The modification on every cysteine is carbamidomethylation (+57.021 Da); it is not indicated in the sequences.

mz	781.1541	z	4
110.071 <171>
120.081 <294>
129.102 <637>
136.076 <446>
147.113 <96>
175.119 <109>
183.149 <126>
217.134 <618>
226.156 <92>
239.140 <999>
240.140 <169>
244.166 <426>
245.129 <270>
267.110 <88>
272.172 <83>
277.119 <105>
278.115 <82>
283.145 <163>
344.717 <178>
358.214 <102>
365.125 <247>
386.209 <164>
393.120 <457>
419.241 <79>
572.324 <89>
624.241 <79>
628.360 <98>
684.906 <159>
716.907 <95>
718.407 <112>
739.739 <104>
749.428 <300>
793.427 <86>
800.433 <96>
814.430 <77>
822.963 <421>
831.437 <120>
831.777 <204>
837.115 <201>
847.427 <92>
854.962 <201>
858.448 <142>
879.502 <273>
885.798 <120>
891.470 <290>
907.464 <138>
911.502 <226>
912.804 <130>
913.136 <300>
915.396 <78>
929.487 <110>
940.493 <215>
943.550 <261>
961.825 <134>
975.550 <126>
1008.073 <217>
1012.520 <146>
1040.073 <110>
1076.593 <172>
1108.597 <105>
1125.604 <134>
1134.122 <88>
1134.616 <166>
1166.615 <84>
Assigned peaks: Imm-H at 110.071 | Imm-F at 120.081 | Imm-Y at 136.076 | y1 at 175.119 | a2 at 183.149 | y2 at 272.172 | y5++ at 344.717 | b3 at 358.214 | y3 at 419.241 | y11-CH4SO++ at 684.906 | y11++ at 716.907 | y13-CH4SO++ at 822.963 | y13++ at 854.962 | y14-CH4SO++ at 879.502 | y14++ at 911.502 | y7-NH3 at 929.487
Ranking: {"LPFYNQDHERLFELILM(+15.99)EEIRFPR": "probable"}
Error: +0.6 ppm | Protein match: RAC-beta serine/threonine-protein kinase (AKT2, P31751) | Protein's organism: Homo sapiens | Observed mass: 3120.587 Da | Order not shown by the fragments: L1-F3, Y4-R10, F12-E13, L14-E19, I20-R21

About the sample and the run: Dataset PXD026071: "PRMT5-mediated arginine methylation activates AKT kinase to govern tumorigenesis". Species: Homo sapiens. Sample conditions: strain: HEK293T; material: cells; genotype: HA-AKT1 overexpression; time: 48 h post transfection; extract: HA immunoprecipitation, AKT1 gel band. The enzyme used for digestion was trypsin. Instrument: Orbitrap Fusion Lumos; fragmentation: HCD.